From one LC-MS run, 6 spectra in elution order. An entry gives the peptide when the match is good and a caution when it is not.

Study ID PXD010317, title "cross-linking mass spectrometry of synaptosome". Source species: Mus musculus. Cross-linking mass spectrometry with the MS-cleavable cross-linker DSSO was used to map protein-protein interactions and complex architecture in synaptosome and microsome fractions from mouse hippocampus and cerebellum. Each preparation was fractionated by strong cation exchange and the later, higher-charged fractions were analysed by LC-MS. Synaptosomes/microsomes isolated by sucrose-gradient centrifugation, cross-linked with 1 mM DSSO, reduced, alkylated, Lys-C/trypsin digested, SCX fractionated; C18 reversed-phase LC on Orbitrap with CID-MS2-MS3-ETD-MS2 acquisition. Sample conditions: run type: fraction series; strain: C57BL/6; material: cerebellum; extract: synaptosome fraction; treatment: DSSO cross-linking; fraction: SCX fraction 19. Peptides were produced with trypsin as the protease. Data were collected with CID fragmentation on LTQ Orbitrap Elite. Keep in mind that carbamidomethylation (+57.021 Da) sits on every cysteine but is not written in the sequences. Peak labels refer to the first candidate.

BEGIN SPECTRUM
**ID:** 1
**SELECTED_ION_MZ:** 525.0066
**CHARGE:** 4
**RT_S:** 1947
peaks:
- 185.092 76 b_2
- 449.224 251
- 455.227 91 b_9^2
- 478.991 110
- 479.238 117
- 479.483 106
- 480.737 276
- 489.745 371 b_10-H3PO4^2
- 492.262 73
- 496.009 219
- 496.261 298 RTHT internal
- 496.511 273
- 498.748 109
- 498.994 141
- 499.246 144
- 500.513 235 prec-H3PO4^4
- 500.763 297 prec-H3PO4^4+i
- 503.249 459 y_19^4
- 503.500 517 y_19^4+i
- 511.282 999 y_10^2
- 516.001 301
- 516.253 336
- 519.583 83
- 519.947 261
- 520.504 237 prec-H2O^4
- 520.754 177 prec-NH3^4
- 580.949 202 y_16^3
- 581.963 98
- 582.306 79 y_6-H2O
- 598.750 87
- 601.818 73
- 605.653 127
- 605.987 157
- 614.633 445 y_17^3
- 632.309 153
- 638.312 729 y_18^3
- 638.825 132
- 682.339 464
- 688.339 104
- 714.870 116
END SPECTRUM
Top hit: SPATGRTHTS(+79.97)PPRAPSSPGR (prob. 0.35) or S(+79.97)PATGRTHTSPPRAPSSPGR (prob. 0.05) or other (prob. 0.60)
Same sequence; the site is what is uncertain.

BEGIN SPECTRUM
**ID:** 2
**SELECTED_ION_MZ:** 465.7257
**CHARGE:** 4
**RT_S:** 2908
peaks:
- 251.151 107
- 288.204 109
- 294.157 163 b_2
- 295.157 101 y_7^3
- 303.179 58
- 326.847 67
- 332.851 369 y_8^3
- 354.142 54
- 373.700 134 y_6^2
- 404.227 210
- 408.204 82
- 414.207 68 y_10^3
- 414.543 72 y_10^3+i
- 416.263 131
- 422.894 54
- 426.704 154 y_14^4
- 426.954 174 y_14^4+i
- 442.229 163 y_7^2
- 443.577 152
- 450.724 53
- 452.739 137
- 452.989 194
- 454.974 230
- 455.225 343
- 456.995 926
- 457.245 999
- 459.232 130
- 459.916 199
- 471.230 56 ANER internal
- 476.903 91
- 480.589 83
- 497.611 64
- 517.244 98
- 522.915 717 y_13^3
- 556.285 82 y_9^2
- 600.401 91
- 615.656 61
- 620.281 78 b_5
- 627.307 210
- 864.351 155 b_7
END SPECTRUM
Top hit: (+43.01)-LHPNDEDIHTANERR (prob. 0.35) or other (prob. 0.65)

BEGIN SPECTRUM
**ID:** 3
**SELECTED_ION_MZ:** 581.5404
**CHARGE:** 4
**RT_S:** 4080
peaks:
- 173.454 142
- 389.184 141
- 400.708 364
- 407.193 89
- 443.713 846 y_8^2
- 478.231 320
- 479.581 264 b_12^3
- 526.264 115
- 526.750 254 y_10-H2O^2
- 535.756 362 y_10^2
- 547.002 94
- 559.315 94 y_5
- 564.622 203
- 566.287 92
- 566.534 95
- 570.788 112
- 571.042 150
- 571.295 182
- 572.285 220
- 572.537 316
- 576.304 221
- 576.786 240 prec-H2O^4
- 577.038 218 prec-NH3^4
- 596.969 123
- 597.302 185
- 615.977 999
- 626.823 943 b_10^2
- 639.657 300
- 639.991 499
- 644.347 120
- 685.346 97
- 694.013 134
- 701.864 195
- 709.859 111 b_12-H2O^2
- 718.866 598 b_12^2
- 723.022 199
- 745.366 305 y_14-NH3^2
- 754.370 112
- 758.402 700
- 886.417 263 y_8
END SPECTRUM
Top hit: ERKLECLPPEPSPDDPESVK with an M+1 precursor (prob. 0.60) or other (prob. 0.40)

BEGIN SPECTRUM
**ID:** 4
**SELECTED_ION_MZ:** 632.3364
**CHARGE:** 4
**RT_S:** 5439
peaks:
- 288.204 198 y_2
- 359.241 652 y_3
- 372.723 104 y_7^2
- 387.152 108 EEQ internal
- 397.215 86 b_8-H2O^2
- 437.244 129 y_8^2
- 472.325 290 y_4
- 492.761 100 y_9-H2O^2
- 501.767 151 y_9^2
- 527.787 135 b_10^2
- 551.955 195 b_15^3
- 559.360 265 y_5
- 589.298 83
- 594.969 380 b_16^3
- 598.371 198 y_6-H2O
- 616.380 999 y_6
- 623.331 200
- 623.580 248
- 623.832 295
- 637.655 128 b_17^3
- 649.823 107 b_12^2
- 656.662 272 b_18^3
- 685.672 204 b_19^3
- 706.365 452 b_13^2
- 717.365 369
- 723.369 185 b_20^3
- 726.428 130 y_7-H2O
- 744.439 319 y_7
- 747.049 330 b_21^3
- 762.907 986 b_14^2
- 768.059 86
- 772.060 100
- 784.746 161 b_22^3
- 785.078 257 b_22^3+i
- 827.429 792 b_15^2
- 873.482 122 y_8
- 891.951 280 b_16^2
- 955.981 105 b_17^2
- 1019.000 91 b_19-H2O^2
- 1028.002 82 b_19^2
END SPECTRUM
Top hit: KLDPAQSASREN(+0.98)LLEEQGSIALR (prob. 0.80) or KLDPAQ(+0.98)SASRENLLEEQGSIALR (prob. 0.10)
Same sequence; the site is what is uncertain.

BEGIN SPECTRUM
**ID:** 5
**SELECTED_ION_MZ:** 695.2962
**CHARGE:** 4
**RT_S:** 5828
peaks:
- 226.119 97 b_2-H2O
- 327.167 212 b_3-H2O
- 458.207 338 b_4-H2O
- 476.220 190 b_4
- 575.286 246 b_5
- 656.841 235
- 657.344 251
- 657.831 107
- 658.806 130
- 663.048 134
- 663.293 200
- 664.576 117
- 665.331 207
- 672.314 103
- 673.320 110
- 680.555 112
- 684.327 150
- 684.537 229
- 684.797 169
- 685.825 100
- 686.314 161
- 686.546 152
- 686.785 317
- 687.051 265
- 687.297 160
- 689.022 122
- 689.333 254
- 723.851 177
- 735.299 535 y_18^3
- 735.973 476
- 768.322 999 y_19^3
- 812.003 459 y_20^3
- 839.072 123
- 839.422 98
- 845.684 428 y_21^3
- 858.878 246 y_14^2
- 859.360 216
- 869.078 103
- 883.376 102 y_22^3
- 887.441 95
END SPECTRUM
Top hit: (+43.01)-SLTMVEDNEDDDEDGEELLHHHR (prob. 0.40) or other (prob. 0.60)

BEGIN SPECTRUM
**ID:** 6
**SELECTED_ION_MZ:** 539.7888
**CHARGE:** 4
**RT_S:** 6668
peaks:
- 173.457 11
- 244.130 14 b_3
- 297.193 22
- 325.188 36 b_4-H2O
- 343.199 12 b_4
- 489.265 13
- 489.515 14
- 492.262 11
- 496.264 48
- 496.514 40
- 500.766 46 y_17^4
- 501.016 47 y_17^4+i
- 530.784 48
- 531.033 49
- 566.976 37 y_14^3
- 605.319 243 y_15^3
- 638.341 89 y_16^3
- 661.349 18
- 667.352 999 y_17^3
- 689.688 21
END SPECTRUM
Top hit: GVSVDSQFTHLAWINTPRK (prob. 0.60) or other (prob. 0.40)